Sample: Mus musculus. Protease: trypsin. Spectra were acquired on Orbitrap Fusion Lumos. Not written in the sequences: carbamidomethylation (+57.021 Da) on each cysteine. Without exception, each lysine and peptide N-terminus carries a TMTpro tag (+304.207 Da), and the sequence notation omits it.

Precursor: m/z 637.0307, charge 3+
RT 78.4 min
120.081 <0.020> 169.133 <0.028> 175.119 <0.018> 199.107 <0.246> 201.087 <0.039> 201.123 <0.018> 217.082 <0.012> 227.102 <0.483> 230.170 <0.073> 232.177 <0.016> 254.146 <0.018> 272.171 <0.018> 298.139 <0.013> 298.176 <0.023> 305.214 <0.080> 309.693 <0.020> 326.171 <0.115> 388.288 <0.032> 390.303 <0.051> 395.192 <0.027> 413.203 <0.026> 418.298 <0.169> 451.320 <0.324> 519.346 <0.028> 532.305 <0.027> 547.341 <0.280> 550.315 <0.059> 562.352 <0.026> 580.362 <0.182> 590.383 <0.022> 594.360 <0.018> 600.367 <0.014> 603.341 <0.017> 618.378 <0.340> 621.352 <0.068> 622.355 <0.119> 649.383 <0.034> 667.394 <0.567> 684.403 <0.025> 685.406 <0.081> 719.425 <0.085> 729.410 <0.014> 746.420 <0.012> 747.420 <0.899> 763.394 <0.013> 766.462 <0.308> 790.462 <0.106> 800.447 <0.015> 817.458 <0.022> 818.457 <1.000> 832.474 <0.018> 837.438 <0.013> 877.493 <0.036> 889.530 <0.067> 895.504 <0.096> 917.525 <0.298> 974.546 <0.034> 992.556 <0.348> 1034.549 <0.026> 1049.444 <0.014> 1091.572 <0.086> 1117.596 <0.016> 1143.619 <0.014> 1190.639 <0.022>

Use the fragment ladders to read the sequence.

With a charge of 3+, the precursor at m/z 637.0307 amounts to 1908.070 Da as a neutral molecule.

Take water plus a proton (19.018) as the start and read the y series from the C-terminus:
y1 451.320: +432.302 = K(+304.21)
y2 580.362: +129.042 = E
y3 667.394: +87.032 = S
y4 766.462: +99.068 = V
y5 895.504: +129.042 = E
y6 992.556: +97.052 = P
What is left from the last y ion to MH+: 916.52 = an unresolved gap

b ladder (N-terminus first), start = proton (1.007):
b1 418.298: +417.291 = L/I with the terminal +304.21
b2 547.341: +129.043 = E
b3 618.378: +71.037 = A
b4 747.420: +129.042 = E
b5 818.457: +71.037 = A
b6 917.525: +99.068 = V
b8 1143.619: +226.094 = possibly E + P

The matched peptide is LEAEAVPEVSEK, calculated mass 1908.070 Da. The masses do not tell L from I, so that choice is not read from the ladders.

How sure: 99%
Fragment annotation: {"818.457": "b5", "747.420": "b4", "667.394": "y3", "227.102": "PE internal", "992.556": "y6", "618.378": "b3", "451.320": "y1", "766.462": "y4", "917.525": "b6", "547.341": "b2", "199.107": "PE-CO internal", "580.362": "y2", "418.298": "b1", "326.171": "VPE internal", "790.462": "a5", "895.504": "y5", "719.425": "a4", "305.214": "whole tag", "889.530": "a6", "390.303": "a1", "201.087": "EA internal", "877.493": "y5-H2O", "974.546": "y6-H2O", "649.383": "y3-H2O", "519.346": "a2", "562.352": "y2-H2O", "413.203": "PEVS internal", "590.383": "a3", "800.447": "b5-H2O", "600.367": "b3-H2O", "729.410": "b4-H2O", "1143.619": "b8", "217.082": "SE internal"}